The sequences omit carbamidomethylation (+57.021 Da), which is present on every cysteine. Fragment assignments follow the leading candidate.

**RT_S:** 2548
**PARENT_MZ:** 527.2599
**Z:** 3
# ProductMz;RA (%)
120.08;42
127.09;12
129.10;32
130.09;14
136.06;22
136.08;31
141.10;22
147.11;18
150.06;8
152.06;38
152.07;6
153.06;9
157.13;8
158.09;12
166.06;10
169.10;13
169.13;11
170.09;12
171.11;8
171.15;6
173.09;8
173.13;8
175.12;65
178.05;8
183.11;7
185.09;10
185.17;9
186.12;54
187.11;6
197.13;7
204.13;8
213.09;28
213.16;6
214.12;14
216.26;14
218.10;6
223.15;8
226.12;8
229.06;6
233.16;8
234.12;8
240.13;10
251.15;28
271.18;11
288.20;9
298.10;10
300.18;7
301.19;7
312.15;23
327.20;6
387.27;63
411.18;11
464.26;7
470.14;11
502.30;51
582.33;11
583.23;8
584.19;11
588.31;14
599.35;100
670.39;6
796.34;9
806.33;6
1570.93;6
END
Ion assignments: 175.12 y1; 288.20 y2; 387.27 y3; 502.30 y4; 599.35 y5; 300.18 y5++; 670.39 y6; 214.12 b2; 327.20 b3; 464.26 b4; 796.34 b7; 158.09 y1-NH3; 271.18 y2-NH3; 582.33 y5-NH3; 186.12 a2; 141.10 internal AP-CO; 169.10 internal AP; 185.09 internal PD-CO; 185.17 internal VL-CO; 213.09 internal PD; 213.16 internal VL; 223.15 internal LH-CO; 251.15 internal LH; 298.10 internal HC; 312.15 internal PDV; 411.18 internal LHC; 470.14 internal HCGD
Peptide: NVLHCGDNAPDVIR, very strong, 99%
Modified residues: only the fixed ones
Error: +0.4 ppm
Explained intensity: 57%
Bonds covered: 10 of 13
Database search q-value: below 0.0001
From protein: GTP cyclohydrolase 1 type 2 homolog (PMI0556, B4ESP6)
Position in protein: 153-166
Protein's organism: Proteus mirabilis
Precursor neutral mass: 1578.758 Da

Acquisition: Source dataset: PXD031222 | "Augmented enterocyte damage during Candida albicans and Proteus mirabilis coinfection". Species listed for the study: Candida albicans and Proteus mirabilis HI4320. Proteins were digested with trypsin. The measurements were made on Q Exactive HF.